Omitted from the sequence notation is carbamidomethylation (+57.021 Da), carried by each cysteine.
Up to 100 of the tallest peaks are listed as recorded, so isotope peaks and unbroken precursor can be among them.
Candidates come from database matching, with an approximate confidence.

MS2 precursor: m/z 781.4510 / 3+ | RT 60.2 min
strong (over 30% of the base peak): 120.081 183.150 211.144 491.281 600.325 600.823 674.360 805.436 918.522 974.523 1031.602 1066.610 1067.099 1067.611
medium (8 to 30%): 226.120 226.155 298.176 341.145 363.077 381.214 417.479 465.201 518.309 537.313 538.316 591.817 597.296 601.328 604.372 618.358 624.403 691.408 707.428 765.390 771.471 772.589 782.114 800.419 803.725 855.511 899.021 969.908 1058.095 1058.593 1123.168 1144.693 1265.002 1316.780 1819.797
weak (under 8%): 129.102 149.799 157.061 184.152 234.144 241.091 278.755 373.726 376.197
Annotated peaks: 234.144: y2, 491.281: y5, 604.372: y6, 691.408: y7, 805.436: y8, 918.522: y9, 1031.602: y10, 1144.693: y11, 1316.780: y13, 771.471: y15^2, 855.511: y17^2, 899.021: y18^2, 1066.610: y21^2, 211.144: b2, 298.176: b3, 129.102: y1-H2O, 674.360: y7-NH3, 1058.095: y21-NH3^2, 381.214: b4-H2O, 183.150: a2, 226.155: internal-PK, 624.403: internal-PKATLI, 120.081: immonium F, 184.152: a2 isotope, 1058.593: y21-NH3^2 isotope
Leading candidate: PLSTFSPAPKATLILNSIGSLSK
How sure: 99%
Modifications: none | Share of listed intensity explained: 53% | Backbone bonds with an ion: 14 of 22 | From protein: Transcription factor 19 (TCF19, Q9Y242) | Residues: 162-184 | Order not fixed by the main ion series: P1-L2, T4-F5, P7-A8, P9-K10, A11-T12, G19-L21, S22-K23

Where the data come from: Species of origin: Homo sapiens. Enzymatic digestion was performed using trypsin. Dissociation method: HCD.